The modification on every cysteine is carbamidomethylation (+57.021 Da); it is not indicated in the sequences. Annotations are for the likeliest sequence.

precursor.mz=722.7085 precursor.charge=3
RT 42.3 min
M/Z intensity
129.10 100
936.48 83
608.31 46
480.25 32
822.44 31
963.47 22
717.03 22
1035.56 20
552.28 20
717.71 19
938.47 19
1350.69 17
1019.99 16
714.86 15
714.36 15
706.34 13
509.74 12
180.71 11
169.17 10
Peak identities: y4 = 480.25, y5 = 608.31, y7 = 822.44, y8 = 936.48, y9 = 1035.56, y12 = 1350.69, b9++ = 509.74, b13-H2O++ = 714.36, precursor-NH3+++ = 717.03, b13-H2O++ 13C = 714.86
Match: KIDDDTKSDLVNTLQGTFR
Estimated confidence: 90%
Modifications: none | Chemical formula: C92H152N26O34 | Theoretical neutral mass: 2165.0964 Da | Precursor mass error: +3.3 ppm | Intensity explained: 56% | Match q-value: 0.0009 | Measured neutral mass: 2165.104 Da | Order not shown by the fragments: K1-K7, S8-D9, T13-L14, G16-R19

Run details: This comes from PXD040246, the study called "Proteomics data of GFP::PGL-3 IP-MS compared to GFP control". The sample originates from Caenorhabditis elegans. Digest: trypsin. How were the spectra acquired? On Orbitrap Exploris 480, using HCD.